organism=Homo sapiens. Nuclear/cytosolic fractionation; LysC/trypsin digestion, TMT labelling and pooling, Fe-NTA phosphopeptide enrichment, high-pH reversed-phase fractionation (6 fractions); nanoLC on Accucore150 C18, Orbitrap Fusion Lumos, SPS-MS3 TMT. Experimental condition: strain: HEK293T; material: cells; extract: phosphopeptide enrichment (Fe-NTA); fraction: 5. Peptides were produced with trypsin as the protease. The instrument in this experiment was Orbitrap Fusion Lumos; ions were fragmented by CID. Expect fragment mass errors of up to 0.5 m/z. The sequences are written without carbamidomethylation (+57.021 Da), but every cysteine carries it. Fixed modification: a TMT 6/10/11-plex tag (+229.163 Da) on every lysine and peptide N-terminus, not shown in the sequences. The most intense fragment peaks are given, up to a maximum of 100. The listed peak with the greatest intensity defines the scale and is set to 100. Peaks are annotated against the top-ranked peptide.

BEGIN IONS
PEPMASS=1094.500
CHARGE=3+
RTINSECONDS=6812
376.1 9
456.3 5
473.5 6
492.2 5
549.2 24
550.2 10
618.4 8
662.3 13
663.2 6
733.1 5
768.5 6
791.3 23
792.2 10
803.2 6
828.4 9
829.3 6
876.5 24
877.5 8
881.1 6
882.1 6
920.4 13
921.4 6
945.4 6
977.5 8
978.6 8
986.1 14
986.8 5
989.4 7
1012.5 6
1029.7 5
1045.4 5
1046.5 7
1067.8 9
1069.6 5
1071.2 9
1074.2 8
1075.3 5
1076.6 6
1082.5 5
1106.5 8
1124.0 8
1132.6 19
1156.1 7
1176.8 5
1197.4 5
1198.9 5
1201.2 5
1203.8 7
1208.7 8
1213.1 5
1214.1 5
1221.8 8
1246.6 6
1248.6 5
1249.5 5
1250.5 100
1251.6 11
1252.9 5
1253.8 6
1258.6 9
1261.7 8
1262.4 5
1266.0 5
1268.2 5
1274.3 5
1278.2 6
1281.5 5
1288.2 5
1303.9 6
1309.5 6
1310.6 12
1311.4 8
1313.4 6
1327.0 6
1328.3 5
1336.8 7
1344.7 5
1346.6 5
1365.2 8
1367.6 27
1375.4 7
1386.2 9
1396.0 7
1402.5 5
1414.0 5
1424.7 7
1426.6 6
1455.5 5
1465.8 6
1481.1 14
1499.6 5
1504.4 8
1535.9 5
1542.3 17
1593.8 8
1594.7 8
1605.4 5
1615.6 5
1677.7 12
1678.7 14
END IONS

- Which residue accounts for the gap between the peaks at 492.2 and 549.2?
  Spacing 57.0 -> glycine (G), residue mass 57.0.

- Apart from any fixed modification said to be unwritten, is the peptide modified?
  Modified: yes (phosphorylation on T17).

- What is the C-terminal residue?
  Arginine (R).

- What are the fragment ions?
    456.3 b2
  492.2 y4
  549.2 y5
  550.2 y5 isotope
  662.3 y6
  663.2 y6 isotope
  791.3 y7
  792.2 y7 isotope
  876.5 b6
  877.5 b6 isotope
  920.4 y8
  921.4 y8 isotope
  977.5 b7
  1106.5 b8
  1132.6 b18-H3PO4++
  1252.9 y21++
  1261.7 b20-H3PO4++
  1310.6 b20++
  1426.6 y12-H2O
  1481.1 b24++
  1593.8 b12
  1594.7 b12 isotope

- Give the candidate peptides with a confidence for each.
  LIYGTVTEDNEEEDDDT(ph)LEELGGLFR (0.98)